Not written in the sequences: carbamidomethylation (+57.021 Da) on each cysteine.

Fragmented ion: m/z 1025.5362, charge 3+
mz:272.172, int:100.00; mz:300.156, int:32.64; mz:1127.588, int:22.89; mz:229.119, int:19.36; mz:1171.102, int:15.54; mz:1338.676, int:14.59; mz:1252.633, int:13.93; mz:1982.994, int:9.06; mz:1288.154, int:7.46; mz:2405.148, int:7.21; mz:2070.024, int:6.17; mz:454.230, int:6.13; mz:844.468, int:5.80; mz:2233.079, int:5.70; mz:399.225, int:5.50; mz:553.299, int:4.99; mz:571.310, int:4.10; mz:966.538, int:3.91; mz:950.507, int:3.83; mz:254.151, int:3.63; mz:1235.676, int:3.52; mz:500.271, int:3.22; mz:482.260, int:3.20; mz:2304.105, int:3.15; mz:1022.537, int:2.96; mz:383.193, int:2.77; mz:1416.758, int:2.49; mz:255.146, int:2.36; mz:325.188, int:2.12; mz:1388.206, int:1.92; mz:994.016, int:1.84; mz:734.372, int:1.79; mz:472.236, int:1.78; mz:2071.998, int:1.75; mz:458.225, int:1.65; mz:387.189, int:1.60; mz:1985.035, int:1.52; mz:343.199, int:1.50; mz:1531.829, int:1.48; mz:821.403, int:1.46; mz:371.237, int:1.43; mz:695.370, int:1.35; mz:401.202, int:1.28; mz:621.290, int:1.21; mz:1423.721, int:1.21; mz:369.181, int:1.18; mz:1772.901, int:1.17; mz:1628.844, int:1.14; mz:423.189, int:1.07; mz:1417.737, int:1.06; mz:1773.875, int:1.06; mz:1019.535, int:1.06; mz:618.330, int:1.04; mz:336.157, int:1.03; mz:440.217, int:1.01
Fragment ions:
- y2, 272.17
- y8, 966.54
- y11, 1235.68
- y11++, 618.33
- y15, 1531.83
- y16++, 844.47
- y18++, 950.51
- y19++, 994.02
- y20++, 1022.54
- y22++, 1127.59
- y23++, 1171.10
- y24++, 1252.63
- y25++, 1288.15
- y26++, 1338.68
- y27++, 1388.21
- y28++, 1423.72
- b2, 229.12
- b3, 300.16
- b4, 399.23
- b5, 500.27
- b6, 571.31
- b7, 734.37
- b8, 821.40
- b21++, 1019.54
- y2-NH3, 255.15
- y3-H2O, 369.18
- y14-H2O, 1416.76
- y14-NH3, 1417.74
- b5-H2O, 482.26
- b6-H2O, 553.30
- internal TAY, 336.16
- internal AVTA, 343.20
- internal TAYS, 423.19
- internal LQDP, 454.23
- internal PQLLQD, 695.37
Peptide matches: {"DIAVTAYSPLGSPDRPGAAPTAPQLLQDPR": "99%"}
Elemental formula: C135H216N38O44 | Monoisotopic mass: 3073.5833 Da | Bonds covered: 16 of 29 | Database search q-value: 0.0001 | Observed mass: 3073.587 Da

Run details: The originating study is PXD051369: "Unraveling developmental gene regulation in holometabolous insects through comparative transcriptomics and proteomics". This one is from Bombyx mori. The sample: material: whole animal; time: egg, freshly laid (white); stage: egg. The digesting enzyme was trypsin. MS2 spectra: HCD, acquired on Orbitrap Exploris 480.